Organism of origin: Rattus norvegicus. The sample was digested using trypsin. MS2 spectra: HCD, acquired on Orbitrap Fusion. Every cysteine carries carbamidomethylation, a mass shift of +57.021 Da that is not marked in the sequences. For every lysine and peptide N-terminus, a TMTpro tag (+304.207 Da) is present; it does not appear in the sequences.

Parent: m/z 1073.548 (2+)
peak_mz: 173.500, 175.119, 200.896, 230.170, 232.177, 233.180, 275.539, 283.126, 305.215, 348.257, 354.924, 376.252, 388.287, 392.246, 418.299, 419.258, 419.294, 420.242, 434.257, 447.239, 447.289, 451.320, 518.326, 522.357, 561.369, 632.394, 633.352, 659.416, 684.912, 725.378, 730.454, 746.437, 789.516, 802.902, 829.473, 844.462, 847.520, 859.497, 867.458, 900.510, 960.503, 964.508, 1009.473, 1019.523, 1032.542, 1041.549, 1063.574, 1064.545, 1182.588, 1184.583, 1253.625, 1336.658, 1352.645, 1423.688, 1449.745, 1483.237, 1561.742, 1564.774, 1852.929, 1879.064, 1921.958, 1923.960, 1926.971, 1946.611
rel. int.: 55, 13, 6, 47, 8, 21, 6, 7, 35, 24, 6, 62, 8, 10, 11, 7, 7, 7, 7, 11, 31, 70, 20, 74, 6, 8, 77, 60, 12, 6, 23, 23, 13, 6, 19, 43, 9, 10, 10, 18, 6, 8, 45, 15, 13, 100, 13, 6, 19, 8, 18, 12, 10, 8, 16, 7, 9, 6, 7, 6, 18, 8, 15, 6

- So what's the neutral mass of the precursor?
  By the relation M = (m/z − 1.00728) × 2, M is 2145.081 Da.

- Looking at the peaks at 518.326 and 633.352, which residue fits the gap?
  Measured gap 115.026 versus residue mass 115.027: a match to aspartate (D).

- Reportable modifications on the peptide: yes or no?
  Yes. Reportable: oxidation on M6.

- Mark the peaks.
  precursor-CH4SO(2+) 1041.549
b4 633.352
y2 522.357
y1 451.320
b1 376.252
y3 659.416
tag ion 305.215
b2 447.289
a1 348.257
y4 730.454
b5 746.437
b3 518.326
b6-CH4SO 829.473
y7 1182.588
b7-CH4SO 900.510
y8 1253.625
y10-CH4SO 1449.745
y6 1019.523
b8-CH4SO 1063.574
y9-CH4SO 1336.658
y5 859.497
b10-CH4SO 1352.645
b11-CH4SO 1423.688
b7 964.508
a2 419.294
y11-CH4SO 1564.774
precursor-H2O(2+) 1064.545

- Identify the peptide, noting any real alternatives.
  AAADLM[+15.9949]AYCEAHAK
Certainty: 99%
Close rivals: -

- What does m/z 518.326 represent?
  For m/z 518.326, the assignment is b3: the first 3 residues (AAA), charge 1+.